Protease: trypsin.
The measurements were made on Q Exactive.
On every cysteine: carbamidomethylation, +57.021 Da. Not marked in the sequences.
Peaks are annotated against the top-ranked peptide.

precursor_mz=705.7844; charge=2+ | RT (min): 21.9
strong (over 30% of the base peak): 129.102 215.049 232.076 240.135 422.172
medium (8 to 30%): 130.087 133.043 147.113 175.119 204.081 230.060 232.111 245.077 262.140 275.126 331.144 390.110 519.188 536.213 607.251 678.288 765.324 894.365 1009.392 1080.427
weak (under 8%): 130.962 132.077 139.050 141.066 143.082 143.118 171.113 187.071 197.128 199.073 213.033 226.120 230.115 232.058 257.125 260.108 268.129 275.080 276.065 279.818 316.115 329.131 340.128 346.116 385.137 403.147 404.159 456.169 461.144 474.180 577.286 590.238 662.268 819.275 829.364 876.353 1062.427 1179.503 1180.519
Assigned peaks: {"232.076": "b2+", "422.172": "y3+", "129.102": "y1-H2O+", "678.288": "y6+", "536.213": "y4+", "607.251": "y5+", "1080.427": "y10+", "204.081": "a2+", "331.144": "b3+", "765.324": "y7+", "232.111": "int(CV-CO)", "1009.392": "y9+", "894.365": "y8+", "519.188": "y4-NH3+", "147.113": "y1+", "262.140": "y2+", "390.110": "int(NCD)", "245.077": "int(DE)", "133.043": "Imm-C(cam)", "130.087": "y1-NH3+", "260.108": "int(CV)", "276.065": "int(CD)", "171.113": "int(VA)", "404.159": "y3-H2O+", "187.071": "int(AD)", "316.115": "int(ADE)", "1179.503": "y11+", "143.118": "int(VA-CO)", "876.353": "y8-H2O+", "461.144": "int(ANCD)", "275.080": "int(NC)", "257.125": "int(AAN)", "403.147": "int(ADES)", "1062.427": "y10-H2O+", "346.116": "int(ANC)", "230.115": "int(SAA)", "143.082": "int(AA)"}
Peptide call: ACVADESAANCDK, 99%
Molecular formula: C53H87N17O24S2 | Error: -0.6 ppm | Backbone bonds with an ion: 11 of 12 | Residues the ladder does not order: A1-C2